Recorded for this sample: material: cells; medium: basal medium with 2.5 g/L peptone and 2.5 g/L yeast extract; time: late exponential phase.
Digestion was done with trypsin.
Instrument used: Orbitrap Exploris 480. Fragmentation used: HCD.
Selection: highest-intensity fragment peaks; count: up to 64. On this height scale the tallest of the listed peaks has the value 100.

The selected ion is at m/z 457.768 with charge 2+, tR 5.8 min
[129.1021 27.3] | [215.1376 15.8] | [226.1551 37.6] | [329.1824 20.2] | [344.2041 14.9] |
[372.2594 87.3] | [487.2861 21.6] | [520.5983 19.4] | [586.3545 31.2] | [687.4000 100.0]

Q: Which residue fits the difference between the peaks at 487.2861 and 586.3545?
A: That is a gap of 99.0684, so it matches valine (V) (residue mass 99.0684).

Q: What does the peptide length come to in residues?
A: 9 amino acid residues.

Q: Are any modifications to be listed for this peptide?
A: No modifications to list.

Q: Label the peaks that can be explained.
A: {"y3": 372.2594, "y4": 487.2861, "y5": 586.3545, "y6": 687.4000, "y6++": 344.2041, "b4": 329.1824, "y1-H2O": 129.1021, "internal IT": 215.1376, "internal PK": 226.1551}

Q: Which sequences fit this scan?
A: GGITVDPKK
Assignment confidence: 99%

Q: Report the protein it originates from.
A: Glutamate dehydrogenase (CPZ25_017985, A0A4P9CEG8), residues 106 to 114.

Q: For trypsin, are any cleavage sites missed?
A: After K8; 1 in total.

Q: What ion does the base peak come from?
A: The peak at m/z 687.4000 is assigned to y6, which represents the last 6 residues (TVDPKK), charge 1+.

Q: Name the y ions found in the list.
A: y3, y4, y5 and y6.